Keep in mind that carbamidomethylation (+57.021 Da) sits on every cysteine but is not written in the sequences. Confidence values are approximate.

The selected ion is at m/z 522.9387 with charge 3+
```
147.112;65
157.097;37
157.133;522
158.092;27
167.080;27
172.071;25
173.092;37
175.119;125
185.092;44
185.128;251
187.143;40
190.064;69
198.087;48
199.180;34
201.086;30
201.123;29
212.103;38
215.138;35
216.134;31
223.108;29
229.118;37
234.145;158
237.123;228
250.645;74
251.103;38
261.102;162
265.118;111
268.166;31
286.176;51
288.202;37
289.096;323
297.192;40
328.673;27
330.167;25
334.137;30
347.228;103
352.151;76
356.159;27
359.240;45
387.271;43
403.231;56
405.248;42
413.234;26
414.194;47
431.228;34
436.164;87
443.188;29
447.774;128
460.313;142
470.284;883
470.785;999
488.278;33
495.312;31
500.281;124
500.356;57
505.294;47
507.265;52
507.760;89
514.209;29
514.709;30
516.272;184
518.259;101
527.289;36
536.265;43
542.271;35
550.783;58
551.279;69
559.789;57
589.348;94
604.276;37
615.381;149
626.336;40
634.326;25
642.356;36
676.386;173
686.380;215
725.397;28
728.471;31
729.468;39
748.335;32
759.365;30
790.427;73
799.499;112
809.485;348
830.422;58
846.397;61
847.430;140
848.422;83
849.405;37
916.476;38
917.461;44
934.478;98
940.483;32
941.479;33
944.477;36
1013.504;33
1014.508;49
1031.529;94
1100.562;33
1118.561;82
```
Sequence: ALTYSPSGNSELLSK, probability 99%
Formula: C68H111N17O25
Monoisotopic mass: 1565.7937 Da
Precursor mass error: +0.4 ppm
Bond coverage: 12 of 14
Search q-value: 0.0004
Order taken from the database: A1-L2, S7-G8
Peak identities: 147.112 y1 | 234.145 y2 | 347.228 y3 | 460.313 y4 | 589.348 y5 | 676.386 y6 | 790.427 y7 | 934.478 y9 | 1031.529 y10 | 516.272 y10++ | 1118.561 y11 | 559.789 y11++ | 185.128 b2 | 286.176 b3 | 536.265 b5 | 216.134 y2-H2O | 830.422 y8-NH3 | 916.476 y9-H2O | 917.461 y9-NH3 | 1014.508 y10-NH3 | 507.265 y10-H2O++ | 507.760 y10-NH3++ | 1100.562 y11-H2O | 550.783 y11-H2O++ | 551.279 y11-NH3++ | 268.166 b3-H2O | 431.228 b4-H2O | 518.259 b5-H2O | 759.365 b8-H2O | 157.133 a2 | 330.167 internal-SEL | 334.137 internal-TYS-H2O | 352.151 internal-TYS | 443.188 internal-PSGNS

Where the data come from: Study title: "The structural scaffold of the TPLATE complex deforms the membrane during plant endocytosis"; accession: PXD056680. The sample is from Arabidopsis thaliana. Digestion protease: trypsin.